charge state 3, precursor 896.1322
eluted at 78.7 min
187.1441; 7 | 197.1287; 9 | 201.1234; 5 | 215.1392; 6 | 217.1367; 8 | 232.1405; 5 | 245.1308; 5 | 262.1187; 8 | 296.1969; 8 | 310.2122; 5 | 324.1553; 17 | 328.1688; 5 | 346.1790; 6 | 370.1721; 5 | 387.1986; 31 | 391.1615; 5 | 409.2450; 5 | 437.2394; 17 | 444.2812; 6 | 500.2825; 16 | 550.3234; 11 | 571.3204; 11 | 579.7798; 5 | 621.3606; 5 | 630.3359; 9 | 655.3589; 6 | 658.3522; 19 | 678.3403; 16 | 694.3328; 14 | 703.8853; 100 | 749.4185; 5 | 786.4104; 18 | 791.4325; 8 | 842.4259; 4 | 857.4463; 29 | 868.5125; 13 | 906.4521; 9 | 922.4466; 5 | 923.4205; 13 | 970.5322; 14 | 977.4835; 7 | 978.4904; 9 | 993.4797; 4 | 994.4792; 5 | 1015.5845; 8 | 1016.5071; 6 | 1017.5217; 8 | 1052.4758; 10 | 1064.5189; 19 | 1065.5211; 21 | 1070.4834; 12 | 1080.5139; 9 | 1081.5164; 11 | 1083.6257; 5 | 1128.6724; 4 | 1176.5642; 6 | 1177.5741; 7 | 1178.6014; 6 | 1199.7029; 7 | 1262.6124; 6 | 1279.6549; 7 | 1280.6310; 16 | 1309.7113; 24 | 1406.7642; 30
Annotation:
387.1986 → y3
500.2825 → y4
571.3204 → y5
658.3522 → y6
786.4104 → y7
857.4463 → y8
970.5322 → y9
1083.6257 → y10
1309.7113 → y12
655.3589 → y12 2+
1406.7642 → y13
703.8853 → y13 2+
245.1308 → b2
346.1790 → b3
923.4205 → b8
1070.4834 → b9
1280.6310 → b11
370.1721 → y3-NH3
328.1688 → b3-H2O
1052.4758 → b9-H2O
1262.6124 → b11-H2O
217.1367 → a2
187.1441 → LT-CO internal
197.1287 → LT-H2O internal
201.1234 → LS internal
215.1392 → LT internal
324.1553 → PPE internal
437.2394 → LPPE internal
550.3234 → PPELI internal
621.3606 → PPELIA internal
Interpretation: MLTLSDFDFPLPPELIAQSALPDR
Match confidence: 0.99
Calculated monoisotopic mass: 2685.3724 Da; Matched intensity: 63%; Bonds covered: 14 of 23; Organism: Cupriavidus necator; Measured neutral mass: 2685.375 Da; Residues the ladder does not order: M1-L2, L4-D8, P10-L11, P13-E14, P22-R24
Another precursor seems to contribute: LGIPVIALFPVIDPSLK/2 at m/z 896.55, with y4 444.2812, y8 868.5125, y9 1015.5845, y10 1128.6724, y11 1199.7029

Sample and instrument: Organism of origin: Cupriavidus necator H16. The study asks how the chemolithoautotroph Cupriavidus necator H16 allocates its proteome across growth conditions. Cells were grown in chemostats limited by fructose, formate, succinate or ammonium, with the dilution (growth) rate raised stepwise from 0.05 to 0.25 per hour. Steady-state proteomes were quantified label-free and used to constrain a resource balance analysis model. Experimental condition: strain: H16 (DSM 428); genome: GCA_000009285.2; material: whole cells; setting: chemostat steady state; medium: minimal medium, ammonium limitation (fructose carbon source); dilution rate: 0.25 per hour. Protease: trypsin. Instrument = Q Exactive HF; fragmentation = HCD.